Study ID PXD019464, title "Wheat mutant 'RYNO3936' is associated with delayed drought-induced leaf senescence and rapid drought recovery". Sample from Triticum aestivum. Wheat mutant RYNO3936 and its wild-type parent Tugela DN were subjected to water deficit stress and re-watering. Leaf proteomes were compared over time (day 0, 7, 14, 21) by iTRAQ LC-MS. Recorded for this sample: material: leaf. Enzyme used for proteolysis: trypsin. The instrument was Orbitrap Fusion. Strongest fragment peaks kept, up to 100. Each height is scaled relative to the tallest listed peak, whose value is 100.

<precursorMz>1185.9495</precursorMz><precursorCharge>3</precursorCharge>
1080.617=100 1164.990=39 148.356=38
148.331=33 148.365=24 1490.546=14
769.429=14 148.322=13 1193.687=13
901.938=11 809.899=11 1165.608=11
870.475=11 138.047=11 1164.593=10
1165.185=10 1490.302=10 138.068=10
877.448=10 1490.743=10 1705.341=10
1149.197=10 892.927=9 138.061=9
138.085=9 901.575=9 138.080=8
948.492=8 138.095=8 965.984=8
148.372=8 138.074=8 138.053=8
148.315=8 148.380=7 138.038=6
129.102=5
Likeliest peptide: HAGDLGNIVANAEGVAETTIVDSQIPLTGPNAVVGR, 60%; alternatively something unlisted, 40%
Assigned peaks: 769.43 y(8); 809.90 b(17)^2; 870.48 y(9); 877.45 b(9); 901.94 b(19)-H2O^2; 948.49 b(10); 1080.62 y(11); 1193.69 y(12)